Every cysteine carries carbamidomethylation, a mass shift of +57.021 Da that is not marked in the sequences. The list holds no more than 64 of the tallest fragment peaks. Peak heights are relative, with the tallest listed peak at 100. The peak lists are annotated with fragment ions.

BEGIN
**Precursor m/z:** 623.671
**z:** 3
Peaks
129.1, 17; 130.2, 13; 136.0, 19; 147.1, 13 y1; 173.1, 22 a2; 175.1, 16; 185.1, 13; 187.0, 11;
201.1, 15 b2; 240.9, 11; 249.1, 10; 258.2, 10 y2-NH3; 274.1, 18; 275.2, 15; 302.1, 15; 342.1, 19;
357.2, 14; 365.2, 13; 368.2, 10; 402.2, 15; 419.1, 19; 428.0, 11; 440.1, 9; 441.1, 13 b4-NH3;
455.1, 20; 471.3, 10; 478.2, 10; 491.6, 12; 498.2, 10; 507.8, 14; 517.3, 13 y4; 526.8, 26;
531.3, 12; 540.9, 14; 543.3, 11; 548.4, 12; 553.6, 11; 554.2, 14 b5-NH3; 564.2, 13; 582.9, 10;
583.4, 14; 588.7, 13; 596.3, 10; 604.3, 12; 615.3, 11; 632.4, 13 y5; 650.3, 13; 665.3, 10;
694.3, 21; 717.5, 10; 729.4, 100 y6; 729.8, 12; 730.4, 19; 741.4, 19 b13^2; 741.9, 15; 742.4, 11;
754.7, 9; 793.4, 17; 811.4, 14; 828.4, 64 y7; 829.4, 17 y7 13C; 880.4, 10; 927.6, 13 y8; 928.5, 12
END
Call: LSQELNQEVVPDEIKK
Assignment confidence: 99%
Other candidates: none close
Modifications: none
Formula: C81H137N21O29
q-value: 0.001
Organism: Trichodesmium erythraeum
Observed mass: 1867.991 Da

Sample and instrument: This one is from Trichodesmium erythraeum IMS101. Conditions of this sample: strain: IMS101. Proteins were proteolysed with trypsin. Instrument = Orbitrap Fusion. Expect fragment mass errors of up to 0.5 m/z.